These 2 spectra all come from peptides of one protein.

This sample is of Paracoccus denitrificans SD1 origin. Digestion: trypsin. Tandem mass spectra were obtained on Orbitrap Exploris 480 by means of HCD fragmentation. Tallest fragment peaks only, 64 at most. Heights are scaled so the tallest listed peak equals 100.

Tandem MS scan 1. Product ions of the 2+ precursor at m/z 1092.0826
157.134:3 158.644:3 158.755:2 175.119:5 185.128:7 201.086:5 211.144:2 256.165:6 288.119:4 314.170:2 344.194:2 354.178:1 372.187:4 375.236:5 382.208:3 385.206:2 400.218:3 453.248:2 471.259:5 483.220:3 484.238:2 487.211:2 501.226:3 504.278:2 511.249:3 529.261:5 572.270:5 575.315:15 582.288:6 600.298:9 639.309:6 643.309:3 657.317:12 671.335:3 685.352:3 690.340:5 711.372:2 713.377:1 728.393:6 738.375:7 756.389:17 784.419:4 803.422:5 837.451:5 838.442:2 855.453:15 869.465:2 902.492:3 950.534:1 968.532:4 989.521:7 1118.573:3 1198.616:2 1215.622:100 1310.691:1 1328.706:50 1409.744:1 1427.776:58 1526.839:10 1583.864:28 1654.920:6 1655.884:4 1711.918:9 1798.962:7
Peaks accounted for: 175.119 -> y1 +R; 375.236 -> y3 +SL; 504.278 -> y4 +E; 575.315 -> y5 +A; 690.340 -> y6 +D; 803.422 -> y7 +L; 902.492 -> y8 +V; 989.521 -> y9 +S; 1118.573 -> y10 +E; 1215.622 -> y11 +P; 1328.706 -> y12 +L; 1427.776 -> y13 +V; 1526.839 -> y14 +V; 1583.864 -> y15 +G; 1654.920 -> y16 +A; 1711.918 -> y17 +G; 1798.962 -> y18 +S; 185.128 -> b2 +AL; 256.165 -> b3 +A; 385.206 -> b4 +E; 529.261 -> b6 +SG; 600.298 -> b7 +A; 657.317 -> b8 +G; 756.389 -> b9 +V; 855.453 -> b10 +V; 968.532 -> b11 +L; 1310.691 -> y12-H2O; 511.249 -> b6-H2O; 582.288 -> b7-H2O; 639.309 -> b8-H2O; 738.375 -> b9-H2O; 837.451 -> b10-H2O; 950.534 -> b11-H2O; 157.134 -> a2; 728.393 -> a9; 201.086 -> internal AE; 211.144 -> internal LP; 288.119 -> internal AES; 314.170 -> internal LAE
Ranking:
  ALAESGAGVVLPESVLDAESLR	99%

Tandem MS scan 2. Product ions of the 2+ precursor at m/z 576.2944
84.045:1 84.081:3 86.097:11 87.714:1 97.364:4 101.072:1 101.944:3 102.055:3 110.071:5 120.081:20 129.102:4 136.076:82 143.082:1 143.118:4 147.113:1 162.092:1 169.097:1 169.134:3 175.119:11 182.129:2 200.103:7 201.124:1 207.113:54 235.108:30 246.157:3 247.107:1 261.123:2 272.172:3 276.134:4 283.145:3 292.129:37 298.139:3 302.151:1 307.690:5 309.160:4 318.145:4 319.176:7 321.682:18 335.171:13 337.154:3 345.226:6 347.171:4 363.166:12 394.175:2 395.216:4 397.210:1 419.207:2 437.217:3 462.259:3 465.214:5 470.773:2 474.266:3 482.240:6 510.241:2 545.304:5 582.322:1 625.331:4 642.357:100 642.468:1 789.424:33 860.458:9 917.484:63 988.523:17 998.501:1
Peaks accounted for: 175.119 -> y1 +R; 246.157 -> y2 +A; 345.226 -> y3 +V; 474.266 -> y4 +E; 545.304 -> y5 +A; 642.357 -> y6 +P; 321.682 -> y6²⁺; 789.424 -> y7 +F; 395.216 -> y7²⁺; 860.458 -> y8 +A; 917.484 -> y9 +G; 988.523 -> y10 +A; 235.108 -> b2 +YA; 292.129 -> b3 +G; 363.166 -> b4 +A; 625.331 -> y6-NH3; 207.113 -> a2; 335.171 -> a4; 169.097 -> internal PA; 200.103 -> internal AGA; 276.134 -> internal GAF; 298.139 -> internal PAE; 347.171 -> internal AGAF; 397.210 -> internal PAEV; 84.045 -> imm. E-H2O; 102.055 -> imm. E; 120.081 -> imm. F; 136.076 -> imm. Y
Ranking:
  YAGAFPAEVAR	99%

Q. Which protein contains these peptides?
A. UDP-N-acetylglucosamine--N-acetylmuramyl-(pentapeptide) pyrophosphoryl-undecaprenol N-acetylglucosamine transferase (murG, A1BAL5).

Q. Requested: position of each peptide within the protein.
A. YAGAFPAEVAR (46-56), ALAESGAGVVLPESVLDAESLR (300-321).

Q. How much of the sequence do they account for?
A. 33 out of 362 residues (9%).